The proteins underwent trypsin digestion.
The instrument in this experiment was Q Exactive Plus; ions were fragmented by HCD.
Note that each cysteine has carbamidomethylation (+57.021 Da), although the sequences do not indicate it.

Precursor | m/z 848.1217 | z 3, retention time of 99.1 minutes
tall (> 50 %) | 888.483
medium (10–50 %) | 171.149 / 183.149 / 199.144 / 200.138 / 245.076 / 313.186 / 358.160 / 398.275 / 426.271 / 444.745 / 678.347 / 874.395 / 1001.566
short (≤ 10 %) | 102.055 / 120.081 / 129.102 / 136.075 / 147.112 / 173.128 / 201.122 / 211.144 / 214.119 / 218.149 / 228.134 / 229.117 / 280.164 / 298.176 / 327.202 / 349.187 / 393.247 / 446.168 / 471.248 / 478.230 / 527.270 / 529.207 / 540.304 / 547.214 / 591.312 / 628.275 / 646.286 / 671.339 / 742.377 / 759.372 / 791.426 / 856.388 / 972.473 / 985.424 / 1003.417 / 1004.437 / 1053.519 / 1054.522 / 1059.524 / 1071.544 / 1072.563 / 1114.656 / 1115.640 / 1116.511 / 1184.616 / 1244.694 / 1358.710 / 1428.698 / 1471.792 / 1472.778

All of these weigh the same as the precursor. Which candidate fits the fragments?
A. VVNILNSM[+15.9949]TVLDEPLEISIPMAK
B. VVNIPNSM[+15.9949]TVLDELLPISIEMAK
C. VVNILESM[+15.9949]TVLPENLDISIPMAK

B, that is, VVNIPNSM[+15.9949]TVLDELLPISIEMAK. The counts of b and y ions that match are 10 for A, 20 for B and 7 for C.

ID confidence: 0.99
Fragment annotation: 102.055 Imm-E, 129.102 y1-H2O, 147.112 y1, 171.149 a2, 183.149 internal IP-CO, 199.144 b2, 200.138 y2-H2O, 201.122 y2-NH3, 211.144 internal IP, 214.119 internal VN, 218.149 y2, 228.134 internal NI, 229.117 internal LD, 245.076 internal DE, 280.164 internal PIS-H2O, 298.176 internal PIS, 313.186 b3, 327.202 internal VNI, 349.187 y3, 358.160 internal LDE, 398.275 a4, 426.271 b4, 444.745 y8 2+, 446.168 internal PNSM[+15.9949], 478.230 y4, 540.304 internal PISIE, 547.214 internal PNSM[+15.9949]T, 591.312 y5, 646.286 internal PNSM[+15.9949]TV, 671.339 internal PISIEM, 678.347 y6, 791.426 y7, 888.483 y8, 972.473 b9, 1001.566 y9, 1054.522 b10-NH3, 1071.544 b10, 1114.656 y10, 1184.616 b11, 1358.710 y12, 1428.698 b13, 1471.792 y13